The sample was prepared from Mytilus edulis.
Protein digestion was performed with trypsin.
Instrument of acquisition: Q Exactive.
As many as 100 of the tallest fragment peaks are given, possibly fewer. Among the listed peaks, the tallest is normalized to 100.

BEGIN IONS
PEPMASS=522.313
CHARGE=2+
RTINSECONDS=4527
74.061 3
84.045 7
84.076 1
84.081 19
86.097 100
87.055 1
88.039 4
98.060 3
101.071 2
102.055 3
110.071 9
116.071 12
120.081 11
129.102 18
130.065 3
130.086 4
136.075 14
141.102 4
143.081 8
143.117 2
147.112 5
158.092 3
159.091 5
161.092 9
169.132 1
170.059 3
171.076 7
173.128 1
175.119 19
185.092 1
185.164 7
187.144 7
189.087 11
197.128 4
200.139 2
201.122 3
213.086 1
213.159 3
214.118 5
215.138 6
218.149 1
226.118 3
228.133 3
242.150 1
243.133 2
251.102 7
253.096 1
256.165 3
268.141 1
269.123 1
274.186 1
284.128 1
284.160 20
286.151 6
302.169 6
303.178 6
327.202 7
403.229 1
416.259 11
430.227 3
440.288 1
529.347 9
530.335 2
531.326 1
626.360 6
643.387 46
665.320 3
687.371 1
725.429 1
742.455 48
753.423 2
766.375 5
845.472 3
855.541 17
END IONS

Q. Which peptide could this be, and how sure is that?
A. STIVNLIQR
Reliability: 99%
Runners-up: none in contention

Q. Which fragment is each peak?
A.
imm T	74.061
imm Q-NH3	84.045
imm L/I	86.097
imm N	87.055
imm Q	101.071
y1-NH3	158.092
a2	161.092
b2-H2O	171.076
y1	175.119
int(IV-CO)	185.164
int(TI-CO)	187.144
b2	189.087
int(TI-H2O)	197.128
int(NL-CO)	200.139
int(IV)	213.159
int(VN)	214.118
int(TI)	215.138
int(NL)	228.133
int(IQ)	242.150
b3-H2O	284.160
y2-NH3	286.151
b3	302.169
y2	303.178
int(IVN)	327.202
y3	416.259
int(IVNL)	440.288
y4	529.347
y5-NH3	626.360
y5	643.387
y6-NH3	725.429
y6	742.455
y7	855.541

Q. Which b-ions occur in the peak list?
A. b2 and b3.

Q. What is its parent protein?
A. ABCB1 (MEDL_34698, A0A8S3SN35), residues 249 to 257 (shared; other genes: 1).

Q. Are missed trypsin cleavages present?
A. No missed sites.